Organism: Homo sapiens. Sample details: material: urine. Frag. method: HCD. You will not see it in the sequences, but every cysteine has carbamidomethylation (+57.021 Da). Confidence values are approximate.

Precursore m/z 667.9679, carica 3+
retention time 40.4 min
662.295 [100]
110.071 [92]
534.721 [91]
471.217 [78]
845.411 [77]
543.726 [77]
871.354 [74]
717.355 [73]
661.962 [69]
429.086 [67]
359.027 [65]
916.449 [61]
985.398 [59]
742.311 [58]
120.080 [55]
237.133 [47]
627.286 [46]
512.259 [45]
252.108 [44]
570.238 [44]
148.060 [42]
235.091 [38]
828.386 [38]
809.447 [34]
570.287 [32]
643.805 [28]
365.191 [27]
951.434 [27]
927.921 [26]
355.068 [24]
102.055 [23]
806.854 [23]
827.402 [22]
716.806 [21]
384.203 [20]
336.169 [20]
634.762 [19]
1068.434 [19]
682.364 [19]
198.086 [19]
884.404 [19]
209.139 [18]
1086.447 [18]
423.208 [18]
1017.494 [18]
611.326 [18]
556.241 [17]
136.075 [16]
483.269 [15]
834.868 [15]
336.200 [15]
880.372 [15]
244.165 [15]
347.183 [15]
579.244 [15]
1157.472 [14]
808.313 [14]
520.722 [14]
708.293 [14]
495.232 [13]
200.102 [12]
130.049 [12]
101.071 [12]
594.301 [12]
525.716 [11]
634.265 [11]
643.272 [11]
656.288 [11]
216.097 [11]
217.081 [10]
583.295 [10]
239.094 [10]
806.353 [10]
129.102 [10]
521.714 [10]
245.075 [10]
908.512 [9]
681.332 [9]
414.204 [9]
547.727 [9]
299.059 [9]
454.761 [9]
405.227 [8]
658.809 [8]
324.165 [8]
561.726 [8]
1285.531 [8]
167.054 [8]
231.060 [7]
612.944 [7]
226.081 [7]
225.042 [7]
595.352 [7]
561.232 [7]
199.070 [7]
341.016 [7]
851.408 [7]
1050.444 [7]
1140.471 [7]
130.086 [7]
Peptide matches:
#1 HNLFDDENTAQFVHVSE (99%)
Molecular formula: C87H124N24O31 | Monoisotopic mass: 2000.8864 Da | Matched intensity: 74% | Backbone bonds with an ion: 15 of 16 | Taxon: Homo sapiens | Precursor neutral mass: 2000.882 Da
Annotation: y1 (148.060), y2 (235.091), y4 (471.217), y5 (570.287), y6 (717.355), y7 (845.411), y7++ (423.208), y8 (916.449), y9 (1017.494), b2 (252.108), b3 (365.191), b4 (512.259), b5 (627.286), b6 (742.311), b7 (871.354), b8 (985.398), b9 (1086.447), b9++ (543.726), b10 (1157.472), b10++ (579.244), b11 (1285.531), b11++ (643.272), b12++ (716.806), b14++ (834.868), b15++ (884.404), b16++ (927.921), y1-H2O (130.049), y2-H2O (217.081), y7-H2O (827.402), y7-NH3 (828.386), y7-H2O++ (414.204), b3-H2O (347.183), b4-NH3 (495.232), b9-H2O (1068.434), b9-H2O++ (534.721), b10-H2O++ (570.238), b11-H2O++ (634.265), b11-NH3++ (634.762), b12-NH3++ (708.293), prec-H2O+++ (661.962), prec-NH3+++ (662.295), int NT-H2O (198.086), int AQ (200.102), int VH-CO (209.139), int NT (216.097), int DD (231.060), int VH (237.133), int DE (245.075), int HVS (324.165), int VHV (336.200), int FVH (384.203), int FVHV (483.269), Imm-Q (101.071), Imm-E (102.055), Imm-H (110.071), Imm-F (120.080)